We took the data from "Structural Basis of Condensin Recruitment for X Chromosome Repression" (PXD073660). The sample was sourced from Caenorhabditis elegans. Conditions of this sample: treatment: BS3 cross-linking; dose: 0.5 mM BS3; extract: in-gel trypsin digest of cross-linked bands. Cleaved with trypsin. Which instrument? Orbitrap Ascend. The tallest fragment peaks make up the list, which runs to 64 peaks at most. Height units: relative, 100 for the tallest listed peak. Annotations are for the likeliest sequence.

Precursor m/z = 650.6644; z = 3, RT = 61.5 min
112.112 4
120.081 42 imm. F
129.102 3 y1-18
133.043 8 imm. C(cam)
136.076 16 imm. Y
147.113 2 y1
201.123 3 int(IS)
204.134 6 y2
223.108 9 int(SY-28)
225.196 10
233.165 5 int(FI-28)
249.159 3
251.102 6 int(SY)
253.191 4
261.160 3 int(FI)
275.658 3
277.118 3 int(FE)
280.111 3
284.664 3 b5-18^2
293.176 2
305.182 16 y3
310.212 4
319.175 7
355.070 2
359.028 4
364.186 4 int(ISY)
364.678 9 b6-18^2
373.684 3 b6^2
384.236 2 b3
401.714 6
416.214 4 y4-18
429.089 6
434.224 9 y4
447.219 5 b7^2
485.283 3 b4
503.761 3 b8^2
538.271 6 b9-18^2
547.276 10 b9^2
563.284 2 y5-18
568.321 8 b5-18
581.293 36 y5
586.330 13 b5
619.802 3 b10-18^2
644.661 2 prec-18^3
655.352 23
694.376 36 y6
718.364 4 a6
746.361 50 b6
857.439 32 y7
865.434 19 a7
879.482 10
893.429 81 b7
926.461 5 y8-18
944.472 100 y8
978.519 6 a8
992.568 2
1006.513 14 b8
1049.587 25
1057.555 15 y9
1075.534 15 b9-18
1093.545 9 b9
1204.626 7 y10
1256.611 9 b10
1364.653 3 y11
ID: RINTTC[Carbamidomethyl]FISYIFETGK - near certain, 99%
Chemical formula: C88H136N22O26S
Precursor error: -0.2 ppm
Intensity explained: 85%
Cleavages seen: 13 of 15
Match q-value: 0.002
Protein: Condensin complex subunit capg-1 (capg-1, G5EFJ4)
Location: 196-211
Organism: Caenorhabditis elegans
Measured neutral mass: 1948.971 Da
Stretches of unproven order: R1-N3